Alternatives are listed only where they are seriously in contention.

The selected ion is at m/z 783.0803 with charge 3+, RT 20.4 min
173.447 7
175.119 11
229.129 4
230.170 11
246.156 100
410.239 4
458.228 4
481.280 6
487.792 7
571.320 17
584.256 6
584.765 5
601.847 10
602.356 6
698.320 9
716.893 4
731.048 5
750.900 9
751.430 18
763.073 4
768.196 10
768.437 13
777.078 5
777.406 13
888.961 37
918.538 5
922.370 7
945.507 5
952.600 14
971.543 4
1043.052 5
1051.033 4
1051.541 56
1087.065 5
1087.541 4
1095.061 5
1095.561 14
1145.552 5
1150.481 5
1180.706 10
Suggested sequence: [+229.1629]-IK[+229.1629]HDIDTETQDIPDAR with a sodium ion in place of a proton (+21.982 Da) (unlocalised)
Confidence: low, 40%
Neutral mass: 2346.219 Da
Fragment matches: y1 (175.119), y2-NH3 (229.129), tag ion (230.170), y2 (246.156), y5 (571.320), y12^2+ (698.320), b8^2+ (716.893), parent-H2O^3+ (777.078), parent-NH3^3+ (777.406), b11^2+ (888.961), b12^2+ (945.507), b4 (952.600), b14^2+ (1051.541), b15^2+ (1087.065), b6 (1180.706)

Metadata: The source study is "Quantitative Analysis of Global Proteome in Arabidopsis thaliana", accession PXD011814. The material is from Arabidopsis thaliana. Quantitative proteomics of Arabidopsis thaliana seedlings comparing the gr1 mutant with wild type. Samples were TMT 6-plex labelled, pooled and fractionated by high pH reverse-phase HPLC, so each run is one fraction of the mixed sample. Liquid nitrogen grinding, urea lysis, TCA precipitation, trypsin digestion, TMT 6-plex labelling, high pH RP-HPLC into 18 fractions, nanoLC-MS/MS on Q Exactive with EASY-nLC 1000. Conditions of this sample: material: seedling. Cleaved with trypsin. Acquisition: HCD on Q Exactive.